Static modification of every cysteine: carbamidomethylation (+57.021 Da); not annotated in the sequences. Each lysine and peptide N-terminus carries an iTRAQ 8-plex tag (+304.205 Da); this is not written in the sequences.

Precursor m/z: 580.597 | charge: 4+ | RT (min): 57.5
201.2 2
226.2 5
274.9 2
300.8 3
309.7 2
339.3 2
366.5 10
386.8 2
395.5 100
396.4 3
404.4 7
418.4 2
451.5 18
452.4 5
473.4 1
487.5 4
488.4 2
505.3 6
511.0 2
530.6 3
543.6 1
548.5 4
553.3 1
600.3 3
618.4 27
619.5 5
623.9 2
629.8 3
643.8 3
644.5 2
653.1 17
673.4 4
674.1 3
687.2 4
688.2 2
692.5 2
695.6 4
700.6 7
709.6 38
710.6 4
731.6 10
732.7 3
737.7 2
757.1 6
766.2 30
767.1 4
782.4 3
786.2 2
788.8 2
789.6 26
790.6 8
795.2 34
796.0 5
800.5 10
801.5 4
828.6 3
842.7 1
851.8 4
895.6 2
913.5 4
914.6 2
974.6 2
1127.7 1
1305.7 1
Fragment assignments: {"395.5": "y4(2+)", "709.6": "b11(2+)", "795.2": "y12(2+)", "766.2": "b12(2+)", "618.4": "b3", "789.6": "y4", "451.5": "y1", "653.1": "b10(2+)", "731.6": "b4", "366.5": "b4(2+)", "790.6": "y4 M+1", "404.4": "b1", "505.3": "b2", "757.1": "b12-H2O(2+)", "619.5": "b3 M+1", "452.4": "y1 M+1", "851.8": "y13(2+)", "487.5": "b2-H2O", "732.7": "b4 M+1", "828.6": "b5-H2O", "974.6": "b7", "737.7": "y11(2+)"}
Peptide call: VTILN(deam)GASQDLIPQLK
Confidence: 0.95
PTMs: deamidation on N5 | Formula: C90[13C]14H179N25[15N]2O31 | Share of listed intensity explained: 75% | Backbone bonds with an ion: 10 of 15 | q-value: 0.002 | Protein: Catechol O-methyltransferase (Comt, P22734) | Location: 155-170 | Residues whose order the peaks leave open: G6-A7, S8-D10, P13-L15

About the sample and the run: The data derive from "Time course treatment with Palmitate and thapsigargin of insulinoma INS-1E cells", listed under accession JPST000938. Sample species: Rattus rattus. Digested with trypsin. Mass spectrometer LTQ Orbitrap Velos, fragmentation CID. Fragment masses are of low resolution, good to about 0.5 m/z.